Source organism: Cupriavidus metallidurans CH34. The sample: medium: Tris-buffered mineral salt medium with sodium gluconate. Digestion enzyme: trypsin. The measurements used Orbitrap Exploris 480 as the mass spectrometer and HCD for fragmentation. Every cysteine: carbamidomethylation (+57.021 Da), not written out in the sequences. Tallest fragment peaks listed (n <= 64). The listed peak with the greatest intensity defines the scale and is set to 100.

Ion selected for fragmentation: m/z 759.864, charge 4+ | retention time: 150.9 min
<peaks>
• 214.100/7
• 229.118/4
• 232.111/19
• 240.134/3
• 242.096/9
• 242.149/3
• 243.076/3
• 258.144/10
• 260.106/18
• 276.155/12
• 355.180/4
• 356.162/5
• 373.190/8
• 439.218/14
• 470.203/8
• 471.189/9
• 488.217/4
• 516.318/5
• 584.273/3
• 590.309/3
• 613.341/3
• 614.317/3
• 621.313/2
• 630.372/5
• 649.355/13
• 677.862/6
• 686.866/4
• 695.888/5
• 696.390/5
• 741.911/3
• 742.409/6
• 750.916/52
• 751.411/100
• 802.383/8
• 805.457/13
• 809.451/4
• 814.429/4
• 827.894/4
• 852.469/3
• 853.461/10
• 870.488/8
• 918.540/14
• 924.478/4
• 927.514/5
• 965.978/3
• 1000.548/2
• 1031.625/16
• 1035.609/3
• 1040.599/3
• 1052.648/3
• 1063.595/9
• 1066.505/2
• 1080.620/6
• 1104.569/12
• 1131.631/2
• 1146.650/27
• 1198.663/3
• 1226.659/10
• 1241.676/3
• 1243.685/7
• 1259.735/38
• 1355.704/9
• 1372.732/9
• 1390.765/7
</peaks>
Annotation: b2 229.118 | y5 590.309 | y7 802.383 | b9 1066.505
Interpretation: LDFTFHFSAPPGYQLDPAMVPDWAASR, probability 0.60
Neutral mass: 3035.427 Da